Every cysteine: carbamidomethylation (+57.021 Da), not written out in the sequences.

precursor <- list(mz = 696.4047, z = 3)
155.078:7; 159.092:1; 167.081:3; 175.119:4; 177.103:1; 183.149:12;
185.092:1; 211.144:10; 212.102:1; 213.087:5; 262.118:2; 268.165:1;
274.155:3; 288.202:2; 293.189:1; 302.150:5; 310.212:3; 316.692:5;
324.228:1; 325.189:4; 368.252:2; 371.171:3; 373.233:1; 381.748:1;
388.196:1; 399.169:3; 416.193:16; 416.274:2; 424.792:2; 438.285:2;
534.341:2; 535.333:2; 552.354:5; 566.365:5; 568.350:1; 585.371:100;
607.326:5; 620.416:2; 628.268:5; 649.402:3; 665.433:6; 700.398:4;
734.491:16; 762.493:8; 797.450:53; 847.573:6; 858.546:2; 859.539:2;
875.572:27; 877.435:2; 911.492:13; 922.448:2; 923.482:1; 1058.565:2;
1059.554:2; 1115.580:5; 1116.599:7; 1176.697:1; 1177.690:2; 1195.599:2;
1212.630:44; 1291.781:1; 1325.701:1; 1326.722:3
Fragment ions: {"y1": 175.119, "y2": 288.202, "y5": 585.371, "y5^2": 293.189, "y6": 700.398, "y7": 797.450, "y8": 911.492, "y9": 1058.565, "y10": 1115.580, "y11": 1212.630, "b2": 211.144, "b3": 310.212, "b5": 552.354, "b6": 649.402, "b7": 762.493, "b7^2": 381.748, "b8": 875.572, "b8^2": 438.285, "b11": 1176.697, "y5-17": 568.350, "y11-17": 1195.599, "b5-18": 534.341, "b5-17^2": 268.165, "b6-17^2": 316.692, "b7-17^2": 373.233, "b8-17": 858.546, "a2": 183.149, "a7": 734.491, "a8": 847.573, "int(PS-18)": 167.081, "int(PS)": 185.092, "int(NP)": 212.102, "int(PD)": 213.087, "int(FN)": 262.118, "int(PGF)": 302.150, "int(PIL)": 324.228, "int(NPI)": 325.189, "int(PGFN)": 416.193, "int(PGFNPD)": 628.268}
Putative peptide: PLVKNPILPGFNPDPSILR
Assignment confidence: 0.99
Modified residues: none | Theoretical neutral mass: 2086.1939 Da | Precursor mass error: -0.8 ppm | Share of listed intensity explained: 85% | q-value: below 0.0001 | Taxon: Sordaria macrospora | Precursor neutral mass: 2086.192 Da

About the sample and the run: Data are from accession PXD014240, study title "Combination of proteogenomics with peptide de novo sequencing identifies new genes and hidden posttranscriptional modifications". This one is from Sordaria macrospora. Experimental condition: strain: R19027 (wild type); genotype: wild type; genome: PRJNA391581; material: mycelium; time: 7 days; medium: BMM liquid medium; method: trypsin digestion, pH 8. Proteins were subjected to digestion with trypsin.